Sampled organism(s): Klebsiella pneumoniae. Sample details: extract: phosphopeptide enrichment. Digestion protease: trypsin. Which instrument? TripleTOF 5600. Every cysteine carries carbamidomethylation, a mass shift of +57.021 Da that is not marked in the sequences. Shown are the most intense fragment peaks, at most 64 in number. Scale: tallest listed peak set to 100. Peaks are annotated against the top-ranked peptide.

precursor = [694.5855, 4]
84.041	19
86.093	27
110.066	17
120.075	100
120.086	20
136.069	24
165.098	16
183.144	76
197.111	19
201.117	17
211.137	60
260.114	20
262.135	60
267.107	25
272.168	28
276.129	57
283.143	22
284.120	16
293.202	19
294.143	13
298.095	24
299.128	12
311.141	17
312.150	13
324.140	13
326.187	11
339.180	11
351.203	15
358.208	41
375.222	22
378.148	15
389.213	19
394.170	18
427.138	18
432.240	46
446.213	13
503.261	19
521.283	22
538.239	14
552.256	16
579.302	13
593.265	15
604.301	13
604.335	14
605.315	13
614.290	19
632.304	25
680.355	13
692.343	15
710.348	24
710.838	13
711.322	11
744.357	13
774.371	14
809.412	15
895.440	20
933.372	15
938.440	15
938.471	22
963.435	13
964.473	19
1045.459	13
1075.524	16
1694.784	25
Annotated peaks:
m/z 262.135: y2 +DK
m/z 375.222: y3 +L
m/z 432.240: y4 +G
m/z 579.302: y5 +F
m/z 680.355: y6 +T
m/z 809.412: y7 +E
m/z 938.440: y8 +E
m/z 1075.524: y9 +H
m/z 774.371: y13++
m/z 1694.784: y14 +F
m/z 358.208: b3 +PIF
m/z 521.283: b4 +Y
m/z 503.261: b4-H2O
m/z 604.301: b5-H2O
m/z 389.213: int FQI
m/z 427.138: int CHE
m/z 86.093: immonium L/I
Leading candidate: PIFYTSADSVFQIACHEETFGLDK
Estimated confidence: near certain, 99%
Modifications: only the fixed ones; Explained intensity: 28%; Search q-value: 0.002; Neutral mass: 2774.313 Da; Stretches of unproven order: P1-F3, T5-V10, Q12-C15, D23-K24